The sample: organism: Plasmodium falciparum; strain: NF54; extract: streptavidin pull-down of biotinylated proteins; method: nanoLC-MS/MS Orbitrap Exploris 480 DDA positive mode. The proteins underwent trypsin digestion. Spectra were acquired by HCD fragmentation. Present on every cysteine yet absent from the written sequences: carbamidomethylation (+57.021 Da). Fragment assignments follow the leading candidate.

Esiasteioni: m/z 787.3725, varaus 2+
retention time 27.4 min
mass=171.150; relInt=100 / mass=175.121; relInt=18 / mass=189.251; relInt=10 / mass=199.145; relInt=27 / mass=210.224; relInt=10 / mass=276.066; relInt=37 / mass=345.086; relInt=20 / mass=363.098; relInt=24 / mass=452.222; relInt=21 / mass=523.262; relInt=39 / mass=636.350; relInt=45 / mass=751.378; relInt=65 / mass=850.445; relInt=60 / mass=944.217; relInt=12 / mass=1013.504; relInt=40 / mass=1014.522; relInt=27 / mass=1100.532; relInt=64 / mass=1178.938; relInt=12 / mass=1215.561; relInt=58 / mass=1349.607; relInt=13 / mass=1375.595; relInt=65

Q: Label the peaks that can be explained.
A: a2 171.150, y1 175.121, b2 199.145, CD internal 276.066, CDS-H2O internal 345.086, CDS internal 363.098, y3 452.222, y4 523.262, y5 636.350, y6 751.378, y7 850.445, y8 1013.504, y9 1100.532, y10 1215.561, y11 1375.595

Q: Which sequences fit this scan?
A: VVCDSYVDLAYNR
Match confidence: high

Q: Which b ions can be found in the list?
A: b2.

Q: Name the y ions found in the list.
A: y1, y3, y4, y5, y6, y7, y8, y9, y10 and y11.